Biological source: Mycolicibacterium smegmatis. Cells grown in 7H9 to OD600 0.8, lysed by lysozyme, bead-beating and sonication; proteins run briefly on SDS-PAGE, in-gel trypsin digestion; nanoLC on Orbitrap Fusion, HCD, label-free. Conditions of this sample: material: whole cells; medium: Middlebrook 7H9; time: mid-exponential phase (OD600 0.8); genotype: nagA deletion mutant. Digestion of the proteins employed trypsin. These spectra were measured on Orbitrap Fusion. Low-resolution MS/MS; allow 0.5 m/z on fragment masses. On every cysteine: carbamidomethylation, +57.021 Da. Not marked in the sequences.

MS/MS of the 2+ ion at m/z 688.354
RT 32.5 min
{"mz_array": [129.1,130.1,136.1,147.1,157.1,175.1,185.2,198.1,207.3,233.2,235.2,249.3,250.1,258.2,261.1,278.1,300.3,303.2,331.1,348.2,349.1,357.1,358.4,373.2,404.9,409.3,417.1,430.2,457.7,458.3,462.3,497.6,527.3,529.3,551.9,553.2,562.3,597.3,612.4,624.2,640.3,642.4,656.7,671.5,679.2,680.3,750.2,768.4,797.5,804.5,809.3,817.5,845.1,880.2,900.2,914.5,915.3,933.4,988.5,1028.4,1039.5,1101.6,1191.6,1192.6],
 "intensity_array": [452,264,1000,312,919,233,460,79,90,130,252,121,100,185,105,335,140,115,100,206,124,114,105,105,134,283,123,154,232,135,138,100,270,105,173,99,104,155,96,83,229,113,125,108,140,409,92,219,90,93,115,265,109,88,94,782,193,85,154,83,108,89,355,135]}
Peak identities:
147.1: y1
680.3: y5
817.5: y6
409.3: y6^2
914.5: y7
1028.4: y8
1191.6: y9
185.2: b2
348.2: b3
462.3: b4
988.5: b8
1101.6: b9
129.1: y1-H2O
258.2: y2-NH3
157.1: a2
136.1: Y immonium
915.3: y7 13C
1192.6: y9 13C
Interpretation: AIYNPHYEIQK [0.99]
PTMs: none
Molecular formula: C64H94N16O18
Share of listed intensity explained: 51%
Bonds covered: 8 of 10
Protein match: OB-fold nucleic acid binding domain protein (MSMEG_2768, A0QW11)
Protein positions: 113-123
Organism: Mycolicibacterium smegmatis
Precursor neutral mass: 1374.693 Da